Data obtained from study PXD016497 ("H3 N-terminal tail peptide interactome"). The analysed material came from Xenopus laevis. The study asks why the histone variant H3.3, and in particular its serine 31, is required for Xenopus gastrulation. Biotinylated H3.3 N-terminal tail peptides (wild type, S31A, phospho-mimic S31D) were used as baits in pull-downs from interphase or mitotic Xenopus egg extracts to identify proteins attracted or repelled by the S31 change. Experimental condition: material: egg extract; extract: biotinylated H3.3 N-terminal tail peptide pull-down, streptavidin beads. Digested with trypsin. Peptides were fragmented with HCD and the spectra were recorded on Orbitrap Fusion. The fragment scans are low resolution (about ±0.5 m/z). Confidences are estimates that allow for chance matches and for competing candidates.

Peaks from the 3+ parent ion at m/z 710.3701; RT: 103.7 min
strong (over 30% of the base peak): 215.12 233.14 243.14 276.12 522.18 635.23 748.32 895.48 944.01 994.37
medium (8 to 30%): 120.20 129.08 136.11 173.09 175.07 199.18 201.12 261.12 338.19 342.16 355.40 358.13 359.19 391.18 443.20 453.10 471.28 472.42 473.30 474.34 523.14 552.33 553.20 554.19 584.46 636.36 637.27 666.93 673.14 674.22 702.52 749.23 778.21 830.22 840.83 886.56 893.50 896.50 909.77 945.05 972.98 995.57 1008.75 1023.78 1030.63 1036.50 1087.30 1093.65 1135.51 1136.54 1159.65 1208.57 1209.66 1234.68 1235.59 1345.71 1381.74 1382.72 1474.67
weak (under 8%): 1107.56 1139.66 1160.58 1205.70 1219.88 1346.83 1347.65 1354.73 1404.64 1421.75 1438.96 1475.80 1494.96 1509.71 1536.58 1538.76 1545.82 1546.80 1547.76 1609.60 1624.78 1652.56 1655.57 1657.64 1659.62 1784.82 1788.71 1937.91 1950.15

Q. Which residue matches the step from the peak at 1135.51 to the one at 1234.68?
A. The separation is 99.17, consistent with valine (V) at residue mass 99.07.

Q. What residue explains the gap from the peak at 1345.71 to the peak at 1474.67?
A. Gap 128.96: glutamate (E), residue mass 129.04.

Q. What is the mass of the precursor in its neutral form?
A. It is 2128.088 Da, since (m/z − 1.00728) × 3 gives that value.

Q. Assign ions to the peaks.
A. 175.07 y(1) +R; 276.12 y(2) +T; 391.18 y(3) +D; 522.18 y(4) +M; 635.23 y(5) +L; 748.32 y(6) +L; 895.48 y(7) +F; 994.37 y(8) +V; 1093.65 y(9) +V; 1208.57 y(10) +D; 1345.71 y(11) +H; 1474.67 y(12) +E; 1545.82 y(13) +A; 830.22 y(14)++ +I; 886.56 y(15)++ +L; 944.01 y(16)++ +D; 1008.75 y(17)++ +E; 243.14 b(2) +LE; 358.13 b(3) +D; 471.28 b(4) +L; 1036.50 b(9); 1135.51 b(10) +V; 1234.68 b(11) +V; 1381.74 b(12) +F; 453.10 b(4)-H2O; 215.12 a(2); 1107.56 a(10); 443.20 a(4) or y(11)-H2O+++; 523.14 y(4) M+1; 636.36 y(5) M+1; 749.23 y(6) M+1; 896.50 y(7) M+1; 1136.54 b(10) M+1; 1209.66 y(10) M+1; 1235.59 b(11) M+1; 1346.83 y(11) M+1; 1382.72 b(12) M+1; 1475.80 y(12) M+1; 1546.80 y(13) M+1

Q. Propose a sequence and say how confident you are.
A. LEDLIAEHDVVFLLMDTR
Match probability: 99%